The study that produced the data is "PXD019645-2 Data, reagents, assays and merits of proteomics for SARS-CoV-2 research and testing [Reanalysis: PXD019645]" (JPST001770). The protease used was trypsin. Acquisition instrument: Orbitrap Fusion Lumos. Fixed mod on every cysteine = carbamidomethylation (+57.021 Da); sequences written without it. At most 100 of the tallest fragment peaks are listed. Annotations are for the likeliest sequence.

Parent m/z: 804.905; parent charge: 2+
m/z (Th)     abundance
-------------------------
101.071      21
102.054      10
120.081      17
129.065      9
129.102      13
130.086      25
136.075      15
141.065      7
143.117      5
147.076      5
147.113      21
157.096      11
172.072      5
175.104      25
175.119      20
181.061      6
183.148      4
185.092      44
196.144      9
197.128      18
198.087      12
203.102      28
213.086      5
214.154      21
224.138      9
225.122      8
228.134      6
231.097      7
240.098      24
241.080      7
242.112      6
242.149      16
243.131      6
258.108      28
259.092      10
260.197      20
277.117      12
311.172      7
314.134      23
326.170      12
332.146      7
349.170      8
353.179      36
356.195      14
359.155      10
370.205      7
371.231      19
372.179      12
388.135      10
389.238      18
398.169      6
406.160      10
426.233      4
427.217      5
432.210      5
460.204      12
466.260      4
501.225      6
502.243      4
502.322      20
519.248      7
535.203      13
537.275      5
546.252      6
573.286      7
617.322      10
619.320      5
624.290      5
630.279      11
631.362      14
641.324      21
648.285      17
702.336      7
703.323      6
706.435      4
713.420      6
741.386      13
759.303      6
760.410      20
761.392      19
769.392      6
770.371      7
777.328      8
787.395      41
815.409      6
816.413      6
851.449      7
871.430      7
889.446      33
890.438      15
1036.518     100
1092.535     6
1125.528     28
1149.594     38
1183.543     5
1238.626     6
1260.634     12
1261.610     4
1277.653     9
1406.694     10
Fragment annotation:
147.11: y1 +K
260.20: y2 +L
389.24: y3 +E
502.32: y4 +I
631.36: y5 +E
760.41: y6 +E
889.45: y7 +E
1036.52: y8 +F
1149.59: y9 +L
1277.65: y10 +Q
1406.69: y11 +E
203.10: b2 +TT
332.15: b3 +E
460.20: b4 +Q
573.29: b5 +L
129.10: y1-H2O
130.09: y1-NH3
371.23: y3-H2O
871.43: y7-H2O
1260.63: y10-NH3
185.09: b2-H2O
314.13: b3-H2O
702.34: b6-H2O
703.32: b6-NH3
432.21: a4
359.16: int TEQ
388.14: int EEE
406.16: int FEE
535.20: int FEEE
101.07: Imm-Q
102.05: Imm-E
120.08: Imm-F
Match: TTEQLFEEEIELK
P(correct): 99%
Runners-up: none
Calculated monoisotopic mass: 1607.7930 Da; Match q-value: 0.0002; Precursor neutral mass: 1607.795 Da